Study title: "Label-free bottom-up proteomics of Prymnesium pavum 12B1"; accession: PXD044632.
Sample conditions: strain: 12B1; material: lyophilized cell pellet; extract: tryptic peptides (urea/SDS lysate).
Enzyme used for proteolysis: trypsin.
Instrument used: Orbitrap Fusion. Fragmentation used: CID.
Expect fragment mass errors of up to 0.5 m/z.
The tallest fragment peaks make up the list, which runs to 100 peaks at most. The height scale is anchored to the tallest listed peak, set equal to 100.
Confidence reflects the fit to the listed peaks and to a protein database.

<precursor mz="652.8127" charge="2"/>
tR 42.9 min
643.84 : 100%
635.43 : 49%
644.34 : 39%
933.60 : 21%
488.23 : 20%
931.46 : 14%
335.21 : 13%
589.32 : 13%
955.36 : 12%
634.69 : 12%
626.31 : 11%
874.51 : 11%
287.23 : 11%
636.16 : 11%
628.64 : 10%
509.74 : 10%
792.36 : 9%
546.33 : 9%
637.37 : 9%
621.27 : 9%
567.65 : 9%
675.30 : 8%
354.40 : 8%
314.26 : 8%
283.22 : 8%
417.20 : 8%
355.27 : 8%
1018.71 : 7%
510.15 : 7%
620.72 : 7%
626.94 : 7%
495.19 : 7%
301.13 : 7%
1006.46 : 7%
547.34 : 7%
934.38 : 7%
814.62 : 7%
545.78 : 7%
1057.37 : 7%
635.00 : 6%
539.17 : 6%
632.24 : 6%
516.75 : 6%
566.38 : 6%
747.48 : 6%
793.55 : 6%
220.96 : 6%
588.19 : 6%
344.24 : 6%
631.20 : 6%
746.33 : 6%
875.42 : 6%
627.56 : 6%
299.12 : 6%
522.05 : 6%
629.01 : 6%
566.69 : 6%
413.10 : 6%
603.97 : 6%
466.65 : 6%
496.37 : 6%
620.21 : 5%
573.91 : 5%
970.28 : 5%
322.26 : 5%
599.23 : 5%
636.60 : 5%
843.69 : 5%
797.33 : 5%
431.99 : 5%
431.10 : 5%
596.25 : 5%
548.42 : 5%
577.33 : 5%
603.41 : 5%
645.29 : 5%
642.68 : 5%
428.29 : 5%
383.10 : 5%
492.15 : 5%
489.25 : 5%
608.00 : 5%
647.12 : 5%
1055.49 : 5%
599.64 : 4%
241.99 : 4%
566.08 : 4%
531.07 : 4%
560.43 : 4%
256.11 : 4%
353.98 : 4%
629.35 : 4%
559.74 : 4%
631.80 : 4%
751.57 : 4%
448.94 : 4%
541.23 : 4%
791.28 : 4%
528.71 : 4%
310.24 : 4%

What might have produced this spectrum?
[Acetyl]-MLSGGAAEENKR
ID confidence: 99%

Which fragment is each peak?
287.23 [b2] | 417.20 [y3] | 488.23 [b5] | 489.25 [b5 13C] | 509.74 [y10^2+] | 541.23 [b6-H2O] | 546.33 [y4] | 643.84 [precursor-H2O^2+] | 675.30 [y5] | 746.33 [y6] | 874.51 [y8] | 875.42 [y8 13C] | 931.46 [y9]

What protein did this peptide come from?
Uncharacterized protein (AB1Y20_019365, A0AB34JU48), residues 1 to 12.

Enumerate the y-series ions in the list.
y3, y4, y5, y6, y8, y9 and y10.

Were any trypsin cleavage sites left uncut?
Cleavage was missed after K11, for a total of 1.

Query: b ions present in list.
b2 and b5.